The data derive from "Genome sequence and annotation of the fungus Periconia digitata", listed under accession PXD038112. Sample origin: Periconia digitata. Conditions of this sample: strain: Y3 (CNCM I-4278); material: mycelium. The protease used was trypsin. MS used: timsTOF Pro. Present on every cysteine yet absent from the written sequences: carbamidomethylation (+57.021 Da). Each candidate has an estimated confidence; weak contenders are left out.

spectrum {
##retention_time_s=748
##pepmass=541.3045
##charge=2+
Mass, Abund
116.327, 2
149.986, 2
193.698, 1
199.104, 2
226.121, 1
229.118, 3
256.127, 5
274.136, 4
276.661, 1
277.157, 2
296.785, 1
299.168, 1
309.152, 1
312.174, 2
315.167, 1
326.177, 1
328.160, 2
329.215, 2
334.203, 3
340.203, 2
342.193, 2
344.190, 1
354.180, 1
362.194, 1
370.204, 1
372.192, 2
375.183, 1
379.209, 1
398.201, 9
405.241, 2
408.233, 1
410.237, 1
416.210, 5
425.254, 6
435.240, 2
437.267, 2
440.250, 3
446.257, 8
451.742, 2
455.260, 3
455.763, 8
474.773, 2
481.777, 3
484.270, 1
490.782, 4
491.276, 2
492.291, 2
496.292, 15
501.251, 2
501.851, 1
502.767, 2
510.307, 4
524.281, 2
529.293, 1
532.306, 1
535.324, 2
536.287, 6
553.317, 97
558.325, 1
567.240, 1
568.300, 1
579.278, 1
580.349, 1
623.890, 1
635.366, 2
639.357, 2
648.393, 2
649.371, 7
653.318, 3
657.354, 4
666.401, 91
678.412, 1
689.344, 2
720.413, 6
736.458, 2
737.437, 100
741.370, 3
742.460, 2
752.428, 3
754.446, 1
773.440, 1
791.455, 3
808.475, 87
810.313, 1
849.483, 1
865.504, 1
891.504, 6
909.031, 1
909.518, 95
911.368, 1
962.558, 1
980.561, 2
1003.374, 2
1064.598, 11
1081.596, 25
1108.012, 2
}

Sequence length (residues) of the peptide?
Residues: 11.

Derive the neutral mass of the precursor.
The neutral mass is 1080.594 Da, from (m/z − 1.00728) × 2.

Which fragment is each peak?
ion	m/z
y7+	737.437
y5+	553.317
y9+	909.518
y6+	666.401
y8+	808.475
precursor+	1081.596
y4+	496.292
b5-H2O+	398.201
y9-H2O++	446.257
y6-NH3+	649.371
y7-NH3+	720.413
y5-NH3+	536.287
y9-H2O+	891.504
y3+	425.254
b3-H2O+	256.127
b5+	416.210
y10++	490.782
b3+	274.136
b8+	657.354
y9++	455.260
y8-NH3+	791.455
y10-H2O++	481.777
b9-H2O+	752.428
y10+	980.561
y2+	312.174
y5++	277.157
b6+	529.293
precursor-H2O++	532.306
y10-H2O+	962.558
b7-H2O+	568.300
y3-NH3+	408.233

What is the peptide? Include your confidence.
TATAALGAIHR (0.99)

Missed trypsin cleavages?
No missed cleavages.

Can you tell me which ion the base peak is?
That's y7+ at m/z 737.437, in other words the last 7 residues (ALGAIHR), charge 1+.

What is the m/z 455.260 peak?
m/z 455.260 is labelled y9++, which refers to the last 9 residues (TAALGAIHR), charge 2+.

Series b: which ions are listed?
b3, b5, b6 and b8.